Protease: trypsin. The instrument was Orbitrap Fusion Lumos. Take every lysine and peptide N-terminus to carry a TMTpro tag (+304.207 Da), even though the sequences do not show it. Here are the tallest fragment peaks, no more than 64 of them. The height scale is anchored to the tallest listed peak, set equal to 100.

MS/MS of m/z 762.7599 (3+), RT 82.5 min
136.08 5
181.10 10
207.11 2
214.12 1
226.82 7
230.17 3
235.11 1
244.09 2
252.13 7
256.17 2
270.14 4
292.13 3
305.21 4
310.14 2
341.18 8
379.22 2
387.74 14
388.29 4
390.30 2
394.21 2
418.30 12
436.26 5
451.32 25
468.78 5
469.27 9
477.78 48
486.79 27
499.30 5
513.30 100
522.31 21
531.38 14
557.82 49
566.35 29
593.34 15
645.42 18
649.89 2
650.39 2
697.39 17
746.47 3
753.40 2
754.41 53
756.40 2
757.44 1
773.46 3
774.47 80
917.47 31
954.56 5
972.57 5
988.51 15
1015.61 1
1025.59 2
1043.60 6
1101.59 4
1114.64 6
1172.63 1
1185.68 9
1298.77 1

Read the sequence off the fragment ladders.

The neutral mass calculated from the precursor m/z 762.7599 and charge 3+ is 2285.258 Da.

The y ladder begins at 19.018 (water plus a proton) and is read from the C-terminus:
y1 451.32: +432.30 = K(+304.21)
y2 566.35: +115.03 = D
y3 697.39: +131.04 = M
y4 754.41: +57.02 = G
y5 917.47: +163.06 = Y
y6 988.51: +71.04 = A
y7 1101.59: +113.08 = L/I
y8 1172.63: +71.04 = A
Step from the final y ion to the whole peptide (MH+): 1113.64 = a stretch of undetermined residues

Beginning at a proton (1.007), read the b ions from the N-terminus:
b1 418.30: +417.29 = L/I with the terminal +304.21
b2 531.38: +113.08 = L/I
b3 645.42: +114.04 = N
b4 774.47: +129.05 = E
b6 972.57: +198.10 = a gap that fits P + T (order open)
b7 1043.60: +71.03 = A
b8 1114.64: +71.04 = A
b9 1185.68: +71.04 = A
b10 1298.77: +113.09 = L/I

Result: LLNE<gap 198.10>AAALAYGMDK, incomplete where a mass is shown. L = Leu or Ile.

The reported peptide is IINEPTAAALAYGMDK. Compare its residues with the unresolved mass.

- PT: calculated 198.100, observed 198.10
Its calculated mass is 2285.259 Da, and the precursor gives 2285.258.

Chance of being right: 0.99
What each peak is:
774.47 b4+
754.41 y4+
917.47 y5+
566.35 y2+
451.32 y1+
645.42 b3+
697.39 y3+
988.51 y6+
531.38 b2+
418.30 b1+
1185.68 b9+
341.18 internal PTAA
252.13 internal PTA-H2O
1114.64 b8+
1043.60 b7+
954.56 b6-H2O+
972.57 b6+
136.08 imm Y
1101.59 y7+
270.14 internal PTA
305.21 cleaved tag
746.47 a4+
292.13 internal AYG
390.30 a1+
244.09 internal NE
207.11 internal AY-CO
256.17 internal AAL
1025.59 b7-H2O+
1298.77 b10+
214.12 internal AAA
235.11 internal AY
1172.63 y8+
757.44 b4-NH3+
1015.61 a7+